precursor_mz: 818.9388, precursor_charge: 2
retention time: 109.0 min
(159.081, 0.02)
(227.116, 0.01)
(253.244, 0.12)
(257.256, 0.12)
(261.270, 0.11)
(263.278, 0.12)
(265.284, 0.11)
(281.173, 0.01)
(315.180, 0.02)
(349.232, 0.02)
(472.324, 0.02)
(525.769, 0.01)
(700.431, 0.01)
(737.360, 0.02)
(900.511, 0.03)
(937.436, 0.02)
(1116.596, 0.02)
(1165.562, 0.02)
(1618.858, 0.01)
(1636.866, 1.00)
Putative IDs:
#1 [+304.2071]-TDTDAELDLIAR [probable, 90%]
Formula: C63[13C]7H118N16[15N]2O26
Explained intensity: 62%
Backbone bonds with an ion: 4 of 11
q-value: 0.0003
Assignments:
m/z 1636.866: p
m/z 900.511: y8
m/z 737.360: b4
m/z 472.324: y4
m/z 937.436: b6
m/z 1165.562: b8
m/z 1116.596: y10
m/z 700.431: y6

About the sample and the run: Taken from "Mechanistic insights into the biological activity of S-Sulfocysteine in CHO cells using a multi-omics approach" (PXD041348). The biological source of the sample is Cricetulus griseus. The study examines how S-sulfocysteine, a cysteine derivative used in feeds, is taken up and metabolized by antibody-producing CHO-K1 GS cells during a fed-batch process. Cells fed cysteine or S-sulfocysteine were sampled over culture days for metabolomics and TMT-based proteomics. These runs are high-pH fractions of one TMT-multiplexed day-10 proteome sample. Conditions of this sample: run type: fraction series; strain: CHO-K1 GS; material: cells; extract: tryptic peptides, high pH reversed-phase fraction; fraction: fraction 1. The proteins had been digested by trypsin. Mass spectrometer used: timsTOF Pro.